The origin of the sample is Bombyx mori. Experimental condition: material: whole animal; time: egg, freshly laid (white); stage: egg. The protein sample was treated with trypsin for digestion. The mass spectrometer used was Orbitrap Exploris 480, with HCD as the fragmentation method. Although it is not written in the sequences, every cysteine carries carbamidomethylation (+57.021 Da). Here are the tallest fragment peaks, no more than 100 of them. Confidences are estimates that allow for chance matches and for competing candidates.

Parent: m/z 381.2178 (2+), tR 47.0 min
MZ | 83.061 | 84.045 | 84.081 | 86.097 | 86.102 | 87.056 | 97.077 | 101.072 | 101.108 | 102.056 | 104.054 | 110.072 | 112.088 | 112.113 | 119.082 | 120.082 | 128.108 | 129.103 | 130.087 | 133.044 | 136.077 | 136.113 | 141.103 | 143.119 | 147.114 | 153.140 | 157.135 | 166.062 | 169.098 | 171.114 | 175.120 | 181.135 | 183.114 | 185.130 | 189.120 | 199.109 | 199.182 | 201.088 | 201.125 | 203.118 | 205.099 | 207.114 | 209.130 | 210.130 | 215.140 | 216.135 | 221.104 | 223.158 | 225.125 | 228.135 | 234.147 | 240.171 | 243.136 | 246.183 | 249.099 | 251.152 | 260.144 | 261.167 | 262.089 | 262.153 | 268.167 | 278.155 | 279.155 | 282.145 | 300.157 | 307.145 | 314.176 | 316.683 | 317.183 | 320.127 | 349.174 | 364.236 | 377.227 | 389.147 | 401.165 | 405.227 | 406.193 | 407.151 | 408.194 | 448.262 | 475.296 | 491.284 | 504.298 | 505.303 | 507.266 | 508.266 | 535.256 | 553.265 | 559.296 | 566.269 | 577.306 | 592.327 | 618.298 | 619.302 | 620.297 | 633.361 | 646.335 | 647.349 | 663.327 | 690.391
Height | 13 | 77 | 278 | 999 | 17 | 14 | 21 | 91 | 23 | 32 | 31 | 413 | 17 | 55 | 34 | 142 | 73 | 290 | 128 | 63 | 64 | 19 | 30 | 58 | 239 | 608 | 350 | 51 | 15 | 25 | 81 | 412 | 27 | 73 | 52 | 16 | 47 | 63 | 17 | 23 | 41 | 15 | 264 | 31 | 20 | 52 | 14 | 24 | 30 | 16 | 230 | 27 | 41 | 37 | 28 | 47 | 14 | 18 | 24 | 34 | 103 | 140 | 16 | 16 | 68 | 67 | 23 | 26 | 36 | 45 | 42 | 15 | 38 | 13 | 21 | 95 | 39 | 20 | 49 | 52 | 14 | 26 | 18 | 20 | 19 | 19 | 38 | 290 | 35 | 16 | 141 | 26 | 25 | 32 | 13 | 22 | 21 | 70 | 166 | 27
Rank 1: ALEAVMK
Estimated confidence: near certain
Modified residues: none
Formula: C33H60N8O10S
Precursor error: +7.5 ppm
Intensity explained: 38%
Backbone bonds with an ion: 6 of 6
Precursor neutral mass: 760.421 Da
Order not shown by the fragments: none
What each peak is:
| m/z | ion |
|---|---|
| 86.097 | L/I immonium |
| 157.135 | a2 |
| 129.103 | y1-H2O |
| 84.081 | K-NH3 immonium |
| 147.114 | y1 |
| 577.306 | y5 |
| 278.155 | y2 |
| 130.087 | y1-NH3 |
| 84.045 | E-H2O immonium |
| 185.130 | b2 |
| 300.157 | EAV internal |
| 448.262 | y4 |
| 377.227 | y3 |
| 559.296 | y5-H2O |
| 102.056 | E immonium |
| 104.054 | M immonium |
| 690.391 | y6 |
| 101.108 | K immonium |
| 314.176 | b3 |
| 282.145 | EAV-H2O internal |
| 260.144 | y2-H2O |